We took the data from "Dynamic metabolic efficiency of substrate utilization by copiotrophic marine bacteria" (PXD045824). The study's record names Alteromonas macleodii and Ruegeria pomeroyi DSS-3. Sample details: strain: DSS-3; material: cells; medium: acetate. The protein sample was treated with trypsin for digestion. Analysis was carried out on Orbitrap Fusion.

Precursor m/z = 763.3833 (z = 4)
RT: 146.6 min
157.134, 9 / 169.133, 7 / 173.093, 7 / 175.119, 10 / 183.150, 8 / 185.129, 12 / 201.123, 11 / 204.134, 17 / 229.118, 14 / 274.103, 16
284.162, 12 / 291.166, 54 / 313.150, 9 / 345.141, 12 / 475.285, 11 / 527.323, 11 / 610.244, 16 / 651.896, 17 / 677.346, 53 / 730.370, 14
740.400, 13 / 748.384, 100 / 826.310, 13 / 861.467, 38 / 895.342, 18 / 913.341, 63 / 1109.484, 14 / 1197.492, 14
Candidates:
#1 EDHDITDSPVSPSQLGGIIDLIASDAISGK: 90%
Modifications: none | Elemental formula: C130H212N34O50 | Theoretical neutral mass: 3049.5092 Da | Mass error: -1.7 ppm | Bond coverage: 10 of 29 | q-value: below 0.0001 | Source protein: Aspartyl/glutamyl-tRNA(Asn/Gln) amidotransferase subunit B (gatB, Q5LPK1) | Residues: 385-414 | Organism: Ruegeria pomeroyi | Order not fixed by the main ion series: E1-I5, T6-D7, P9-V10, S11-L21, S24-D25, A26-I27, G29-K30
Labelled peaks:
y2+ +GK: 204.134
y3+ +S: 291.166
y5+ +AI: 475.285
y7+ +SD: 677.346
y8+ +A: 748.384
y9+ +I: 861.467
b5+: 610.244
b7+ +TD: 826.310
b8+ +S: 913.341
b10+ +PV: 1109.484
y8-H2O+: 730.370
b8-H2O+: 895.342
IA-CO internal: 157.134
IA internal: 185.129
IS internal: 201.123
DI internal: 229.118
ASD internal: 274.103
SPV internal: 284.162
PSQ internal: 313.150
ASDA internal: 345.141